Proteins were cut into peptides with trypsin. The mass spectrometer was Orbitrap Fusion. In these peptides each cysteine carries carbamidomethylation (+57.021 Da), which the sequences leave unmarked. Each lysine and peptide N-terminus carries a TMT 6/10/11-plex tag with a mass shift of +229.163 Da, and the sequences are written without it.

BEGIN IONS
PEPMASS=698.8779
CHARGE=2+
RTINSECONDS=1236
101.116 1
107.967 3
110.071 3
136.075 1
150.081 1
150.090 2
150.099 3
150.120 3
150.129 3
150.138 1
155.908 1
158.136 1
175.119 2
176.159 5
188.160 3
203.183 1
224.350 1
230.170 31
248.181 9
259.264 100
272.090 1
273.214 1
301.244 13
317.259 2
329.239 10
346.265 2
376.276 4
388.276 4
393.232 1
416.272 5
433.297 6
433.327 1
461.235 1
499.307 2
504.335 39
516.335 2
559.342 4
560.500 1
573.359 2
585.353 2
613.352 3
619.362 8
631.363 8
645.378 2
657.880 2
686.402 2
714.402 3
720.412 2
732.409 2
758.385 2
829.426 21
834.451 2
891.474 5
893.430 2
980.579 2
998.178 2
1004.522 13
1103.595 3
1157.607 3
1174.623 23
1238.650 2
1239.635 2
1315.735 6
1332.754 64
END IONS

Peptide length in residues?
Residues: 9.

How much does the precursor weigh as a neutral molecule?
The neutral mass is 1395.741 Da, from (m/z − 1.00728) × 2.

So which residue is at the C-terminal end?
It is lysine (K).

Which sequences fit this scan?
VSM[Oxidation]NTN[Deamidated]AGK - 99%

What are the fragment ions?
376.276: y1+ | 433.297: y2+ | 504.335: y3+ | 619.362: y4+ | 720.412: y5+ | 834.451: y6+ | 329.239: b1+ | 416.272: b2+ | 893.430: b6+ | 1004.522: y8-CH4SO+ | 499.307: b3-CH4SO+ | 613.352: b4-CH4SO+ | 714.402: b5-CH4SO+ | 829.426: b6-CH4SO+ | 301.244: a1+ | 388.276: a2+ | 230.170: intact tag